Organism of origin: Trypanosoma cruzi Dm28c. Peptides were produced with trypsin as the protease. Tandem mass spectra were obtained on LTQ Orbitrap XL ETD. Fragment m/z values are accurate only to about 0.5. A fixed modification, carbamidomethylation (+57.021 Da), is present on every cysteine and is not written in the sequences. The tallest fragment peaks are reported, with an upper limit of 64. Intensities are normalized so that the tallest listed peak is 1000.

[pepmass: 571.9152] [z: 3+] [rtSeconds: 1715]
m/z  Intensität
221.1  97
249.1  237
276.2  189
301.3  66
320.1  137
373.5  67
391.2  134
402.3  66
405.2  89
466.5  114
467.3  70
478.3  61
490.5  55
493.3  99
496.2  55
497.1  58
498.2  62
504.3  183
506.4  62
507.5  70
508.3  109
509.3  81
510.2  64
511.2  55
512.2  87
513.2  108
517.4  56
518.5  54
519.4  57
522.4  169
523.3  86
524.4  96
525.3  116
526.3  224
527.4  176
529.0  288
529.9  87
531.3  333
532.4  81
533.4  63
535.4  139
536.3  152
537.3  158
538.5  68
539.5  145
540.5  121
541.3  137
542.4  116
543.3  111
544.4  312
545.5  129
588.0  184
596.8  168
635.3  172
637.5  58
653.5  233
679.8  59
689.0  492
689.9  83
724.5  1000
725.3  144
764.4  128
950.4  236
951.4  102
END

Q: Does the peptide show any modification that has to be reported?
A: No reportable modification.

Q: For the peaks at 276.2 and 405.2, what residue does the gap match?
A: Observed difference: 129.0. Matching residue: glutamate (E). Residue mass: 129.0.

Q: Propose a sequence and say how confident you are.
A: EHAAMSHGEEMVETR (confident, 99%)

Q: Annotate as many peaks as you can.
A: 276.2: y2; 405.2: y3; 504.3: y4; 635.3: y5; 764.4: y6; 544.4: y9++; 588.0: y10++; 653.5: y11++; 689.0: y12++; 724.5: y13++; 679.8: y12-H2O++; 249.1: b2-H2O; 320.1: b3-H2O; 391.2: b4-H2O; 402.3: b8-H2O++; 531.3: b10-H2O++; 596.8: b11-H2O++; 512.2: a5; 950.4: y8 or b9

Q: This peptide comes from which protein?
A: Transmembrane protein, conserved (TCDM_00956, V5BVE6), residues 1784 to 1798.

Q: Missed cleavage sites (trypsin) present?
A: Missed sites: 0.

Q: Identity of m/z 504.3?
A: For m/z 504.3, the assignment is y4: the last 4 residues (VETR), charge 1+.

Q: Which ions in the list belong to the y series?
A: y2, y3, y4, y5, y6, y9, y10, y11, y12 and y13.